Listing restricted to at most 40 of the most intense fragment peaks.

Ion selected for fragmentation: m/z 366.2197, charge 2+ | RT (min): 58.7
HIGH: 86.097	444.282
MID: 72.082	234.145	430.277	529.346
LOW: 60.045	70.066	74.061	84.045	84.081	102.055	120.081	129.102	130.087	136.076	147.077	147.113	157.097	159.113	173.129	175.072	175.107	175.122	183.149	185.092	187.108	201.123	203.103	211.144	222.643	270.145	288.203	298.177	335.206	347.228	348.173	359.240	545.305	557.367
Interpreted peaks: 147.113 is y1; 234.145 is y2; 347.228 is y3; 444.282 is y4; 222.643 is y4++; 557.367 is y5; 175.072 is b2; 129.102 is y1-H2O; 130.087 is y1-NH3; 270.145 is b3-H2O; 60.045 is a1; 147.077 is a2; 173.129 is internal SI-CO; 183.149 is internal IP-CO; 201.123 is internal SI; 211.144 is internal IP; 298.177 is internal SIP; 70.066 is imm. P; 84.081 is imm. K-NH3; 86.097 is imm. L/I
Plausible peptides:
- SSIPLSK [0.99]
Modified residues: none
Matched intensity: 64%
Cleavages seen: 5 of 6
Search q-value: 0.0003
Precursor neutral mass: 730.425 Da
Order not shown by the fragments: none

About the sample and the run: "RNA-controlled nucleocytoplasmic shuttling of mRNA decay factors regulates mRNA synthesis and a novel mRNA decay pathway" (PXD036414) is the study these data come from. The sample originates from Saccharomyces cerevisiae. Recorded for this sample: treatment: anti-FLAG pull-down (bait Xrn1-FLAG); extract: SDS-PAGE in-gel tryptic digest. Digestion enzyme: trypsin. Which instrument and fragmentation? Q Exactive and HCD.